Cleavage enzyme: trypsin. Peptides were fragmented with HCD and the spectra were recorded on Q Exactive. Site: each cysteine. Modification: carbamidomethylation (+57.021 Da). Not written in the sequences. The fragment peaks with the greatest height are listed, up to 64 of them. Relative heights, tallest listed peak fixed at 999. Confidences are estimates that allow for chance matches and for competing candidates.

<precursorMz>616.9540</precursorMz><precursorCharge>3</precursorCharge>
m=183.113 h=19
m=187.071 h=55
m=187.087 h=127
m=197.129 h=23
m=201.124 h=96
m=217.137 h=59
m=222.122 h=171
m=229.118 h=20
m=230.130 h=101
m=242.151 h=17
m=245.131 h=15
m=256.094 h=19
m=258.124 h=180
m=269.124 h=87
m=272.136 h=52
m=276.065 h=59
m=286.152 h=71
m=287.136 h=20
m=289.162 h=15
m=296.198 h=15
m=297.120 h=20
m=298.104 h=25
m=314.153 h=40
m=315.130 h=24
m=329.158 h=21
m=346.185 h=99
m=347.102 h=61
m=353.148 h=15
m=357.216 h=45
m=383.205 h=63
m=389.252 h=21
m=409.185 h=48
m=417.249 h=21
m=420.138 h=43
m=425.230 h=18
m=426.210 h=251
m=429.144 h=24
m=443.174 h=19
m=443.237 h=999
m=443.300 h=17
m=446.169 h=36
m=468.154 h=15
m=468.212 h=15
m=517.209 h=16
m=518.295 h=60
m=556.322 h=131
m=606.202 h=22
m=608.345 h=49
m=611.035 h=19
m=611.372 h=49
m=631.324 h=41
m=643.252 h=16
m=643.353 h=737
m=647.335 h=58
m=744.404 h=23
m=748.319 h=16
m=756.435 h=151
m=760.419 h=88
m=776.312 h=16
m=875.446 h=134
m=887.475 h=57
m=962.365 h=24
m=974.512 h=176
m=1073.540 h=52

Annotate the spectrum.
mz,ion
289.162,y2
346.185,y3
443.237,y4
222.122,y4^2+
556.322,y5
643.353,y6
756.435,y7
887.475,y8
1073.540,y10
242.151,b3
517.209,b5
776.312,b7
962.365,b9
272.136,y2-NH3
329.158,y3-NH3
426.210,y4-NH3
183.113,int. IS-H2O
187.071,int. AD
201.124,int. IS
217.137,int. MI-CO
245.131,int. MI
269.124,int. PGN
276.065,int. DC
297.120,int. QGE-H2O
315.130,int. QGE
347.102,int. ADC
420.138,int. CMQ
446.169,int. MQGE

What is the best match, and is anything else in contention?
1) GLADCMQGEMISLPGNR (prob. 99%)

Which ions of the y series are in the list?
y2, y3, y4, y5, y6, y7, y8 and y10.